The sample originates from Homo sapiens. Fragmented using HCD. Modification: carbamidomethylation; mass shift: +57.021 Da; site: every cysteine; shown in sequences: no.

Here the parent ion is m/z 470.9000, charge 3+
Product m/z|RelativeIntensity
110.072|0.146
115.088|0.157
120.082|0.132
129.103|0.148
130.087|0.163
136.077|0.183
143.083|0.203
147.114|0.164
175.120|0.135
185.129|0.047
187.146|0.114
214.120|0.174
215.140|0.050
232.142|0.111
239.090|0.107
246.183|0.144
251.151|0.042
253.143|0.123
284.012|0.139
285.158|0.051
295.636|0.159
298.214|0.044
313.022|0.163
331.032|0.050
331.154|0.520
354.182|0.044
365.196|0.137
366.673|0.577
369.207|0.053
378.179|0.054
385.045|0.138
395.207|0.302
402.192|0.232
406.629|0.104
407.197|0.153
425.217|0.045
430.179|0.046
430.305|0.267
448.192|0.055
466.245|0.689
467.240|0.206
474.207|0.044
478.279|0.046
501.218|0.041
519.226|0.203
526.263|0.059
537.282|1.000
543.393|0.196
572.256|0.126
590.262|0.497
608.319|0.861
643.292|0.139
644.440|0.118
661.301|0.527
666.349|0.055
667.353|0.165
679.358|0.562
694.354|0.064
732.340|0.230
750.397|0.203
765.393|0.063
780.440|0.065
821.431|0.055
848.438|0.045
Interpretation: M[+15.9949]SAAAAAAAAAAAYGR [confident, 99%]
Elemental formula: C58H95N19O20S | Calculated mass: 1409.6721 Da | Error: +4.3 ppm | Matched intensity: 56% | Backbone bonds with an ion: 11 of 15 | Measured neutral mass: 1409.678 Da
Peak assignments:
m/z 115.088: int. AA-CO
m/z 136.077: imm Y
m/z 143.083: int. AA
m/z 175.120: y1
m/z 214.120: int. AAA
m/z 232.142: y2
m/z 285.158: int. AAAA
m/z 378.179: y3-NH3
m/z 395.207: y3
m/z 430.179: b5-H2O
m/z 448.192: b5
m/z 466.245: y4
m/z 501.218: b6-H2O
m/z 519.226: b6
m/z 526.263: b7-CH4SO
m/z 537.282: y5
m/z 572.256: b7-H2O
m/z 590.262: b7
m/z 608.319: y6
m/z 643.292: b8-H2O
m/z 661.301: b8
m/z 679.358: y7
m/z 732.340: b9
m/z 750.397: y8
m/z 821.431: y9